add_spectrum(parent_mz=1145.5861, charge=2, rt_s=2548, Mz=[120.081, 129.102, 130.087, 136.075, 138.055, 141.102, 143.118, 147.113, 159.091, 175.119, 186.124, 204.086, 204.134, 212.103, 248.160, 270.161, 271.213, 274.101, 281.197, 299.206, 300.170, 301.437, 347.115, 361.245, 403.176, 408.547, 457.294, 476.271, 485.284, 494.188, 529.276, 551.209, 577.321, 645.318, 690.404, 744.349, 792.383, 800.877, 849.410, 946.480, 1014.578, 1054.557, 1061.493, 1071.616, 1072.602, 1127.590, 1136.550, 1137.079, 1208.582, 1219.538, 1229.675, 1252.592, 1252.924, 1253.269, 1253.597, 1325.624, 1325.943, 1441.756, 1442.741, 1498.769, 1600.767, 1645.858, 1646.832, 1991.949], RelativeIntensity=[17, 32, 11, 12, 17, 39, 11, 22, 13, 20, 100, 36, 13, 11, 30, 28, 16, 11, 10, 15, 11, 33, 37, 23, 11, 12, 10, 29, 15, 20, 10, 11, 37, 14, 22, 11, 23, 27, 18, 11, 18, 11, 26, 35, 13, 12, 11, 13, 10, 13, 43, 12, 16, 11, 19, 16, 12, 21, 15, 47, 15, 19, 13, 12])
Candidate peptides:
#1 (cam)-KIWC(cam)FGPDGTGPNILTDITK - tentative
#2 K(cam)IWC(cam)FGPDGTGPNILTDITK - speculative
Taxon: Equus caballus; Neutral mass: 2289.158 Da
Matched peaks (top candidate):
120.081 → imm. F
129.102 → y1-H2O+
130.087 → y1-NH3+
147.113 → y1+
159.091 → imm. W
186.124 → b1+
212.103 → PN internal
248.160 → y2+
271.213 → a2+
274.101 → DGT internal
281.197 → b2-H2O+
299.206 → b2+
300.170 → IW internal
347.115 → WC(cam) internal
361.245 → y3+
457.294 → a3+
476.271 → y4+
485.284 → b3+
494.188 → WC(cam)F internal
551.209 → WC(cam)FG internal
577.321 → y5+
645.318 → b4+
690.404 → y6+
744.349 → b13++
792.383 → b5+
800.877 → b14++
849.410 → b6+
1014.578 → y9+
1061.493 → b8+
1071.616 → y10+
1137.079 → p-NH3++
1219.538 → b10+
1229.675 → y12+
1441.756 → y14+
1498.769 → y15+
1600.767 → b14+
1645.858 → y16+
1991.949 → y18+

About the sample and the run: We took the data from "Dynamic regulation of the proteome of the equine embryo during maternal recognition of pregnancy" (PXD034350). Derived from Equus caballus. Sample details: material: embryo (conceptus). Proteolysis was carried out with trypsin. Spectra were recorded on Q Exactive HF using HCD fragmentation.